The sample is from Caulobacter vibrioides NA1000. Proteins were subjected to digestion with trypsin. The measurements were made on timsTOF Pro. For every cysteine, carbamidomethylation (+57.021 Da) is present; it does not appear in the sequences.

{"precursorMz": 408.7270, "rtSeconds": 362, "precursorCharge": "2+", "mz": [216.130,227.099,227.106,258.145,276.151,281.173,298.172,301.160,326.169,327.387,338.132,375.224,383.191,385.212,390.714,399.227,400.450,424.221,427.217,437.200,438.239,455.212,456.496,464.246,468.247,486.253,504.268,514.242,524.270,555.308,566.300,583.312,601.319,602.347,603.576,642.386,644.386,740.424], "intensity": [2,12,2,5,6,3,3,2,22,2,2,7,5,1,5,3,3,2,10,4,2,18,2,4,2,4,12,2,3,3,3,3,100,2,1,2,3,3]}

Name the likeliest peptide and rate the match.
{"SKPEVEK": "very likely, 95%"}

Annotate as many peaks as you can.
216.13: b2, 258.15: y2-H2O, 276.15: y2, 301.16: y5 2+, 326.17: PEV internal, 375.22: y3, 424.22: b4-H2O, 455.21: PEVE internal, 486.25: y4-H2O, 504.27: y4, 524.27: b5-NH3, 583.31: y5-H2O, 601.32: y5

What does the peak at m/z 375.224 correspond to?
m/z 375.224 is assigned as y3, that is, the last 3 residues (VEK), charge 1+.